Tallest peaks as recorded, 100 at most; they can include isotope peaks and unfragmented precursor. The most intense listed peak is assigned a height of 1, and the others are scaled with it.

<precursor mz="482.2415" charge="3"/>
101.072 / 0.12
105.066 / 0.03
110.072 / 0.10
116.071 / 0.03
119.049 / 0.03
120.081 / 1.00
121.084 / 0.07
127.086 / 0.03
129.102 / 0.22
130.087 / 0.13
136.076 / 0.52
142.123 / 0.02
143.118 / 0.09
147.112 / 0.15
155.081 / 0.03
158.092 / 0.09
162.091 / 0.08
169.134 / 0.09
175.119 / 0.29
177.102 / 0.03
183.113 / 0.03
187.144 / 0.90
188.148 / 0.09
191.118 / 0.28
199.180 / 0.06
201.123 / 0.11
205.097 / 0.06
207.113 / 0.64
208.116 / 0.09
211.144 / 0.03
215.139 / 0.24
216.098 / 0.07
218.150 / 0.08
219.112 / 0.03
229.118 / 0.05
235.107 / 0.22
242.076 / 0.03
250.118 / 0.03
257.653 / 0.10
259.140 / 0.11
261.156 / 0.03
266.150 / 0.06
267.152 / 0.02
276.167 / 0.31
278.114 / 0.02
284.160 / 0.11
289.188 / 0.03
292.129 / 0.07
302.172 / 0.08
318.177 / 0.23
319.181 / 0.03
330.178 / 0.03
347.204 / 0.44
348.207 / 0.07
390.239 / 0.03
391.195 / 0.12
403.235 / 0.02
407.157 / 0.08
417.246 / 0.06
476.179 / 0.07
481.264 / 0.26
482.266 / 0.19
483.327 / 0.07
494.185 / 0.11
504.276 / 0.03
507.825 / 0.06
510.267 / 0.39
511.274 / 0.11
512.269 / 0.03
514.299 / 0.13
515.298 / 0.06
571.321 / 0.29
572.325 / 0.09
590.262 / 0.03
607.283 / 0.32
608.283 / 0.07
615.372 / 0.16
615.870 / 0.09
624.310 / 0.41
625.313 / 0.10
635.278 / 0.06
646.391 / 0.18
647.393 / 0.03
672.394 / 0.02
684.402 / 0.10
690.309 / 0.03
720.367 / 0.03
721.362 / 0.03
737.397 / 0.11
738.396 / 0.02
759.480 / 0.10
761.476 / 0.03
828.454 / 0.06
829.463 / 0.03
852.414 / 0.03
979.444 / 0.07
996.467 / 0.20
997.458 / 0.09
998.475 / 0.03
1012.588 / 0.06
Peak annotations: 175.119 y1, 276.167 y2, 347.204 y3, 510.267 y4, 624.310 y5, 737.397 y6, 852.414 y7, 996.467 y9, 215.139 b2, 302.172 b3, 158.092 y1-NH3, 259.140 y2-NH3, 330.178 y3-NH3, 607.283 y5-NH3, 720.367 y6-NH3, 979.444 y9-NH3, 284.160 b3-H2O, 690.309 b7-H2O, 187.144 a2, 177.102 internal FG-CO, 183.113 internal LS-H2O, 201.123 internal LS, 205.097 internal FG, 207.113 internal SF-CO, 229.118 internal DL, 235.107 internal SF, 250.118 internal NY-CO, 278.114 internal NY, 292.129 internal SFG, 391.195 internal LNY, 407.157 internal FGSD, 120.081 immonium F, 136.076 immonium Y, 121.084 immonium F isotope, 188.148 a2 isotope, 208.116 internal SF-CO isotope, 348.207 y3 isotope, 511.274 y4 isotope, 608.283 y5-NH3 isotope, 625.313 y5 isotope, 738.396 y6 isotope
Proposed peptide: TLSFGSDLNYATR
Estimated confidence: confident, 99%
Next best: none found
Chemical formula: C63H97N17O22 | Monoisotopic mass: 1443.6994 Da | Error: +2.3 ppm | Share of listed intensity explained: 62% | Bond coverage: 10 of 12 | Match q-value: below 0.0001 | Protein's organism: Homo sapiens | Precursor neutral mass: 1443.703 Da | Residues whose order the peaks leave open: T1-L2, G5-S6

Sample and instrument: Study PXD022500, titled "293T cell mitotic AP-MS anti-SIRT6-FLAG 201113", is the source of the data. The biological material was derived from Homo sapiens. Paclitaxel-arrested 293T cells lysed, anti-FLAG immunoprecipitation, SDS-PAGE, in-gel tryptic digestion; nano-LC C18 120 min gradient, Q Exactive HF-X DDA, ion trap CID MS/MS; Sequest HT/Proteome Discoverer and SAINT scoring. Recorded for this sample: strain: HEK293T; material: cells; treatment: paclitaxel (mitotic arrest); time: mitosis; medium: DMEM with 10% fetal bovine serum; extract: anti-FLAG immunoprecipitation, in-gel digest. Cleaved with trypsin. Peptides were fragmented with HCD.